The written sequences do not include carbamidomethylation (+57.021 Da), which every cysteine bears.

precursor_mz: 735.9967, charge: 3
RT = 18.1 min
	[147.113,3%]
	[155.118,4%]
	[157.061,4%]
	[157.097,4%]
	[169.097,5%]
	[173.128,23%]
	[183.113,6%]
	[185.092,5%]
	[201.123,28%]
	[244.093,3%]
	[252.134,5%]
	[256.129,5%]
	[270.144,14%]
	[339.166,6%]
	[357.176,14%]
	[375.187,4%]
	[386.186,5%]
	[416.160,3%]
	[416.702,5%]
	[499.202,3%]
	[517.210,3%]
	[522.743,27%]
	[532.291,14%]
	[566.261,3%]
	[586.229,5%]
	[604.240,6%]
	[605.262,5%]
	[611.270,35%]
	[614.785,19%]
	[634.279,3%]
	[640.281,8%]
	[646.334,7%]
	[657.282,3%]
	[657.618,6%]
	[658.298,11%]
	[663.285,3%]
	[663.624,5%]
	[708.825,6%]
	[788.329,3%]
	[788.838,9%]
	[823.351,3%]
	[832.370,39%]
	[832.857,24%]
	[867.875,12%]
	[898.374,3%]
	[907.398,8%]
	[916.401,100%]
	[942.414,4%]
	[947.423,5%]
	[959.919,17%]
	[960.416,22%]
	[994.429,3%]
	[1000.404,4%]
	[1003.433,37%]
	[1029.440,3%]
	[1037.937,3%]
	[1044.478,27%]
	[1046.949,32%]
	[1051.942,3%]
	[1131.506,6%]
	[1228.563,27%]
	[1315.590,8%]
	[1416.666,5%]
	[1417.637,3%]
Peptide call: LSSSPASCTSPSPDGENPCKK
Est. probability: 99%
Other contenders: nothing close
Mods: only the fixed ones
Chemical formula: C88H144N26O36S2
Calculated monoisotopic mass: 2204.9678 Da
Precursor mass error: +0.2 ppm
Intensity explained: 76%
Cleavages seen: 16 of 20
Residues the ladder does not order: A6-S7, G15-E16, P18-K20
Explained peaks:
147.113  y1 +K
532.291  y4 +PCK
646.334  y5 +N
416.702  y7++ +GE
947.423  y8 +D
1044.478  y9 +P
522.743  y9++
1131.506  y10 +S
566.261  y10++
1228.563  y11 +P
614.785  y11++
1315.590  y12 +S
658.298  y12++
708.825  y13++ +T
788.838  y14++ +C
867.875  y16++ +AS
916.401  y17++ +P
959.919  y18++ +S
640.281  y18+++
1003.433  y19++ +S
1046.949  y20++ +S
201.123  b2 +LS
375.187  b4 +SS
823.351  y15-H2O++
907.398  y17-H2O++
994.429  y19-H2O++
1037.937  y20-H2O++
183.113  b2-H2O
270.144  b3-H2O
357.176  b4-H2O
960.416  b10-H2O
173.128  a2
157.097  int(SP-CO)
169.097  int(PA)
185.092  int(SP)
244.093  int(EN)
256.129  int(SPA)
386.186  int(PCK)
416.160  int(PASC)
517.210  int(PASCT)
604.240  int(PASCTS)

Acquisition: Recorded for this sample: run type: standard. Precursor fragmentation: HCD. The sample consists of synthetic peptides.